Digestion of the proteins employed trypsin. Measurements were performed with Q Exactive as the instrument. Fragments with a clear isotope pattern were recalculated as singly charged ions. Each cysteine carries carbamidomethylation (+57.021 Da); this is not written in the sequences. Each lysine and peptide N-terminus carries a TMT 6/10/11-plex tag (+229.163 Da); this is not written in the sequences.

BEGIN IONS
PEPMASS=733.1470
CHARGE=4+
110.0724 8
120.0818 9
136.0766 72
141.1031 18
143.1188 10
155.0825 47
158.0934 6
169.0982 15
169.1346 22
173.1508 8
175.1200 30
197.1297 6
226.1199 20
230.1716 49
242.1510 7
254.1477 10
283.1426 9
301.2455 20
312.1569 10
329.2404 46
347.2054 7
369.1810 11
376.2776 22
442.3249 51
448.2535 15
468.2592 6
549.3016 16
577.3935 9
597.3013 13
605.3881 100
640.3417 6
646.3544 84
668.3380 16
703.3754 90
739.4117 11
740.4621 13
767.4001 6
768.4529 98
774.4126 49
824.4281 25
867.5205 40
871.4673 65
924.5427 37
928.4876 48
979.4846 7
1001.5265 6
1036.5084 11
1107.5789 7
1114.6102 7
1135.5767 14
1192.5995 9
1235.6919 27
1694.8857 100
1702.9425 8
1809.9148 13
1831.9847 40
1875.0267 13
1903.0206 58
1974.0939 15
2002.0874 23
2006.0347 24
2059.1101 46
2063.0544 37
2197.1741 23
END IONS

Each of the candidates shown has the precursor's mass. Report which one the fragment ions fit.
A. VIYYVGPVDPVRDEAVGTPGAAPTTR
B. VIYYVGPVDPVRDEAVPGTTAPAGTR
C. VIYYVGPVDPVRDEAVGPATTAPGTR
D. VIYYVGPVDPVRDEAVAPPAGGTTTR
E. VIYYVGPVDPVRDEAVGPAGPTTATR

Option E.

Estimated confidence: confident, 99%
Peaks accounted for:
mz,ion
175.1200,y(1)+ +R
347.2054,y(3)+ +AT
448.2535,y(4)+ +T
549.3016,y(5)+ +T
646.3544,y(6)+ +P
703.3754,y(7)+ +G
774.4126,y(8)+ +A
871.4673,y(9)+ +P
928.4876,y(10)+ +G
1694.8857,y(17)+
1809.9148,y(18)+ +D
2006.0347,y(20)+ +PV
2063.0544,y(21)+ +G
329.2404,b(1)+ +V
442.3249,b(2)+ +I
605.3881,b(3)+ +Y
768.4529,b(4)+ +Y
867.5205,b(5)+ +V
924.5427,b(6)+ +G
1235.6919,b(9)+ +PVD
1702.9425,b(13)+
1831.9847,b(14)+ +E
1903.0206,b(15)+ +A
2002.0874,b(16)+ +V
2059.1101,b(17)+ +G
158.0934,y(1)-NH3+
301.2455,a(1)+
577.3935,a(3)+
740.4621,a(4)+
1875.0267,a(15)+
1974.0939,a(16)+
141.1031,PA-CO internal
155.0825,GP internal
169.0982,PA internal
169.1346,PV-CO internal
197.1297,PV internal
226.1199,GPA internal
283.1426,GPAG internal
312.1569,PVD internal
369.1810,GPVD internal
468.2592,DPVR internal
597.3013,PVRDE internal
668.3380,PVRDEA internal
136.0766,imm Y
230.1716,intact tag